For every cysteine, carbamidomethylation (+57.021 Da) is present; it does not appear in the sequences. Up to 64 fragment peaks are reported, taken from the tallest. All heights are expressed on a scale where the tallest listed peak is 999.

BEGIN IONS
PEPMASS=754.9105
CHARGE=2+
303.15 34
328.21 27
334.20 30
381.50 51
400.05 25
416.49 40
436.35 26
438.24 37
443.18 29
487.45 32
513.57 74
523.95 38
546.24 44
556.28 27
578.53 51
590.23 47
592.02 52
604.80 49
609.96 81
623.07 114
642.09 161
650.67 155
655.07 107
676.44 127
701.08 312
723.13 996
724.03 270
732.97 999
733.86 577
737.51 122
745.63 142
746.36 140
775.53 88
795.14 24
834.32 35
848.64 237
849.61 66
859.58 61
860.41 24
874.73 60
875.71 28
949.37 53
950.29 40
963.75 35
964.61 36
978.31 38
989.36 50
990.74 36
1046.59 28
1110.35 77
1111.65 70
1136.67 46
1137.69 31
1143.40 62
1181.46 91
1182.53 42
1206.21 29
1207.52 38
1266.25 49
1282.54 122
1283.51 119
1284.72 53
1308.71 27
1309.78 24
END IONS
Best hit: (+26.02)-TVTAM(+15.99)DVVYALKR
Assignment confidence: high, 85%
Modified residues: an acetaldehyde adduct on the N-terminus and oxidation on M5
Monoisotopic mass: 1507.8069 Da
Error: -0.3 ppm
From protein: Histone H4 (H4C1, P62805)
Location: 81-93
Neutral mass: 1507.806 Da
Assignments:
303.15: y2
328.21: b3
487.45: y4
546.24: b5
642.09: y11++
650.67: y5
745.63: precursor-H2O++
848.64: y7
849.61: y7 M+1
859.58: b8
860.41: b8 M+1
1181.46: y10
1182.53: y10 M+1
1282.54: y11
1283.51: y11 M+1

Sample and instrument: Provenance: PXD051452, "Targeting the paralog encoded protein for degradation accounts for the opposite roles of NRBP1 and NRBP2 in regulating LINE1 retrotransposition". The material is from Homo sapiens. Conditions of this sample: strain: MCF-7; material: cells; extract: immunoprecipitate, in-gel trypsin digest. Protease: trypsin. MS2 resolution: low (0.5 m/z tolerance).